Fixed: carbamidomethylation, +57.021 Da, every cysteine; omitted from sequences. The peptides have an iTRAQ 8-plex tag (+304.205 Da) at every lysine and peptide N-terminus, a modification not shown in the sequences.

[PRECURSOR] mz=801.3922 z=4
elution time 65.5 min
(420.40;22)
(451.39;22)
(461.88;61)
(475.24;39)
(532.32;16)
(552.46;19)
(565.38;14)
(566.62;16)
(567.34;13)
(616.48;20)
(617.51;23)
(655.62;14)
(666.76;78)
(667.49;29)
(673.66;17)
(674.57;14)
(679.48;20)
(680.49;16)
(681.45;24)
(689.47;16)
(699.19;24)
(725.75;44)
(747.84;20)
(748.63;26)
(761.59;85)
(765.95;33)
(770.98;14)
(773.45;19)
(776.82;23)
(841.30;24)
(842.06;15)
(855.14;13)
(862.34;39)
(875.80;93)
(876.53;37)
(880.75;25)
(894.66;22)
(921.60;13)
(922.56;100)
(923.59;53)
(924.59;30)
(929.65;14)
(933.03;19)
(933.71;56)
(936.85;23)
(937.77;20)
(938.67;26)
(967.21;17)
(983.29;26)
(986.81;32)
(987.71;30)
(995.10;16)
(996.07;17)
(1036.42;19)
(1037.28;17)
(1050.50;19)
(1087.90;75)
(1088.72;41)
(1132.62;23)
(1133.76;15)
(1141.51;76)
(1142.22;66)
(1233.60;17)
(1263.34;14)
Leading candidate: no peptide assigned

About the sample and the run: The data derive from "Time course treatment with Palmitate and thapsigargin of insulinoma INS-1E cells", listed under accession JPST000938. The sample was prepared from Rattus rattus. Protease used: trypsin. Measured on LTQ Orbitrap Velos (CID). The fragment scans are low resolution (about ±0.5 m/z).